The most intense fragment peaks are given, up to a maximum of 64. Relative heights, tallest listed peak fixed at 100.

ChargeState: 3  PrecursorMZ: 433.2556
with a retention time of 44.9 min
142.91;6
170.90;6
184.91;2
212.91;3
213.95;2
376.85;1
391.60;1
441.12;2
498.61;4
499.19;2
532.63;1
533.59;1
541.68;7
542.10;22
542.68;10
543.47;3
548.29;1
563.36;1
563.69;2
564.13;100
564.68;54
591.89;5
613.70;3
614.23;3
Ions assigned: 564.13 [y10++]; 614.23 [y11++]
What it could be:
#1 AVMDVPKPVTLK (prob. 0.90)
Modified residues: none
Calculated monoisotopic mass: 1296.7475 Da
Error: -2.0 ppm
Bonds covered: 2 of 11
Neutral mass: 1296.745 Da

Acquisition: The sample derives from Rhizobium cf. leguminosarum. Conditions of this sample: material: whole cell lysate; treatment: sulfoquinovose. Proteolysis: trypsin. Spectra were acquired by CID fragmentation; the instrument was LTQ Orbitrap Elite. Fragment tolerance: 0.5 m/z.